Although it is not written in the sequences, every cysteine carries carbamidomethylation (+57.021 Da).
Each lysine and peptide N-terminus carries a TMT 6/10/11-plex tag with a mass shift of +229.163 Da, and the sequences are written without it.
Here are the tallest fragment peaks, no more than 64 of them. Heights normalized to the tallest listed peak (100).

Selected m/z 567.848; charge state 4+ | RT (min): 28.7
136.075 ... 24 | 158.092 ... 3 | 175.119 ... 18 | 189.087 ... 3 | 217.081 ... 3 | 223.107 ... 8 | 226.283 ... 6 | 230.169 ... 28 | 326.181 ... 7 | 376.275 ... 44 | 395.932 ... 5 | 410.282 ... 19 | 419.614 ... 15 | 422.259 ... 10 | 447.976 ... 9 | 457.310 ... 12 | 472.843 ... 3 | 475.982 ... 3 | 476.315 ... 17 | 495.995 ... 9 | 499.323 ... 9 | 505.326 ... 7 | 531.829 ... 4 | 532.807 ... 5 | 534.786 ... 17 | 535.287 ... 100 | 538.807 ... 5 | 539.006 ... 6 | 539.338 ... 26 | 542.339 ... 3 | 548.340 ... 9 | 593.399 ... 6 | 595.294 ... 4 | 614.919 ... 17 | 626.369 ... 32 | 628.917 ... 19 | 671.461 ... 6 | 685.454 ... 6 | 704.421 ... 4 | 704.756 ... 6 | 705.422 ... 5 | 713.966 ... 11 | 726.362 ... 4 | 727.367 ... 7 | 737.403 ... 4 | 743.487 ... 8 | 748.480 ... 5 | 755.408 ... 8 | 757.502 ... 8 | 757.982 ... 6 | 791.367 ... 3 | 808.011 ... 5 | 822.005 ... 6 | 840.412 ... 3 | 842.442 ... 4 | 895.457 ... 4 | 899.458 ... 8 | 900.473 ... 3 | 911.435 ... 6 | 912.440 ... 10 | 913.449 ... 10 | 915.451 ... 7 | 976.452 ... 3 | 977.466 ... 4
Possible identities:
1. KKPSGALGSESYK, 99%
PTMs: only the fixed ones
Formula: C91[13C]16H178N20[15N]4O28
Share of listed intensity explained: 45%
Backbone bonds with an ion: 9 of 12
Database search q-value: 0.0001
Protein: Histone-lysine N-methyltransferase EHMT1 (EHMT1, Q9H9B1)
Measured neutral mass: 2267.363 Da
Order not fixed by the main ion series: K1-K2, P3-G5
Ion assignments:
y1	376.275
y3	626.369
intact tag	230.169
y2	539.338
Y immonium	136.075
b6++	628.917
b8+++	476.315
b6+++	419.614
b7+++	457.310
b8++	713.966
b10+++	548.340
y6	899.458
y4	755.408
b9+++	505.326
b7++	685.454
b10++	822.005
b5++	593.399
b5+++	395.932
b9-H2O++	748.480
y4-H2O	737.403
y5	842.442
b2++	472.843
int. SE	217.081
int. SE-CO	189.087

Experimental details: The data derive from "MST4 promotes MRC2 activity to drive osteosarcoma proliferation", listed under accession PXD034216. Sample source (organism): Homo sapiens. The proteins were cleaved with trypsin. The peptide ions were fragmented by HCD; the mass spectrometer was Orbitrap Fusion.